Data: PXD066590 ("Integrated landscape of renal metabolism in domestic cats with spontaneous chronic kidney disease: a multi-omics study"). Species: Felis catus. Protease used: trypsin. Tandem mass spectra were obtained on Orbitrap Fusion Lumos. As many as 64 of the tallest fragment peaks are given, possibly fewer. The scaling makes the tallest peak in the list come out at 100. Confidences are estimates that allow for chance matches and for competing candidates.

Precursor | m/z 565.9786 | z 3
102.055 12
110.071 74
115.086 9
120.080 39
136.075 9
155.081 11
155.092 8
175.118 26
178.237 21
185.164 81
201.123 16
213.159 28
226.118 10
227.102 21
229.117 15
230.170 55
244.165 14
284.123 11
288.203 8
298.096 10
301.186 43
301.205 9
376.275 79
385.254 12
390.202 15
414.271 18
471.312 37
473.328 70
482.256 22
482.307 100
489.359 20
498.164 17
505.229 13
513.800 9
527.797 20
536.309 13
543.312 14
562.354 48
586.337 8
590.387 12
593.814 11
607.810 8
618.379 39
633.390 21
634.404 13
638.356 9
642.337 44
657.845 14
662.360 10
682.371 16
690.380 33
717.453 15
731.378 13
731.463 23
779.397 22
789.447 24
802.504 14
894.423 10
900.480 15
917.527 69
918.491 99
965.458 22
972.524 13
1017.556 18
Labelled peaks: [(175.118, "y1 +R"), (288.203, "y2 +L"), (385.254, "y3 +P"), (482.307, "y4 +P"), (642.337, "y5 +C[Carbamidomethyl]"), (779.397, "y6 +H"), (390.202, "y6^2+"), (894.423, "y7 +D"), (965.458, "y8 +A"), (471.312, "b2 +[TMT6plex]-LQ"), (618.379, "b3 +F"), (731.463, "b4 +I"), (802.504, "b5 +A"), (917.527, "b6 +D"), (527.797, "b7^2+ +H"), (607.810, "b8^2+ +C[Carbamidomethyl]"), (590.387, "a3"), (110.071, "imm H"), (120.080, "imm F"), (230.170, "whole tag")]
Best candidate: [TMT6plex]-LQFIADHC[Carbamidomethyl]PPLR (very strong)
Bond coverage: 10 of 11
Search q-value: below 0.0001